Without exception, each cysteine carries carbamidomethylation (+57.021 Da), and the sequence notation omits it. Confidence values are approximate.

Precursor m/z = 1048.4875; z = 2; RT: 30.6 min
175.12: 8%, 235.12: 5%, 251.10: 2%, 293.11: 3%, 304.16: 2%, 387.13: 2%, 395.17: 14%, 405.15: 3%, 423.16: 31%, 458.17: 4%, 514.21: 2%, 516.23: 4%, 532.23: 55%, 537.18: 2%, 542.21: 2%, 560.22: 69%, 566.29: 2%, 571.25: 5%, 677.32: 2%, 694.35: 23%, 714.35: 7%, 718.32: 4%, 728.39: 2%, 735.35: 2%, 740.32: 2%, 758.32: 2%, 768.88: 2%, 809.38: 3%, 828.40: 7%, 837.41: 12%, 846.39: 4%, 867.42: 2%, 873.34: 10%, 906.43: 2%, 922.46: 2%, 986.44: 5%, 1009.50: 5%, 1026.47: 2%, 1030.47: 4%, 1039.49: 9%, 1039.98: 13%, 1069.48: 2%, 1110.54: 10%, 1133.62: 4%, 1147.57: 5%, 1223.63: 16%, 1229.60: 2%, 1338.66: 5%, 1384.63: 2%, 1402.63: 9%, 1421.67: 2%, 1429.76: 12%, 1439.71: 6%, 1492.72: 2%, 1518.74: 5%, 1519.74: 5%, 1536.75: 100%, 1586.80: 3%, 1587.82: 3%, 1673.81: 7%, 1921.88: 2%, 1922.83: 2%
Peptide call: (-17.03)-QSSHHPTDITSLDQYVER
Est. probability: 99%
Mods: cyclisation to pyroglutamate on the N-terminus
Chemical formula: C89H134N26O33
Calculated mass: 2094.9607 Da
Cleavages seen: 13 of 17
Source protein: Endoplasmin (HSP90B1, P14625)
Protein positions: 513-530
Species: Homo sapiens
Observed mass: 2094.960 Da
Residues whose order the peaks leave open: Q1-H4, Y15-V16
Fragment annotation: 175.12 is y1 +R | 304.16 is y2 +E | 566.29 is y4 +YV | 694.35 is y5 +Q | 809.38 is y6 +D | 922.46 is y7 +L | 1009.50 is y8 +S | 1110.54 is y9 +T | 1223.63 is y10 +I | 1338.66 is y11 +D | 1439.71 is y12 +T | 1536.75 is y13 +P | 768.88 is y13++ | 1673.81 is y14 +H | 837.41 is y14++ | 423.16 is b4 | 560.22 is b5 +H | 758.32 is b7 +PT | 873.34 is b8 +D | 986.44 is b9 +I | 1402.63 is b13 | 1921.88 is b17 | 677.32 is y5-NH3 | 1421.67 is y12-H2O | 1518.74 is y13-H2O | 1519.74 is y13-NH3 | 828.40 is y14-H2O++ | 405.15 is b4-H2O | 542.21 is b5-H2O | 740.32 is b7-H2O | 1069.48 is b10-H2O | 1384.63 is b13-H2O | 395.17 is a4 | 532.23 is a5 | 1039.49 is prec-H2O++ | 1039.98 is prec-NH3++ | 235.12 is int. HP

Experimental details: The sample was obtained from Homo sapiens. Experimental condition: run type: fraction series; strain: Hep3B; material: cells; health: hepatocellular carcinoma; method: Q Exactive, data-dependent LC-MS/MS; fraction: fraction 1. Fragmentation was carried out by HCD.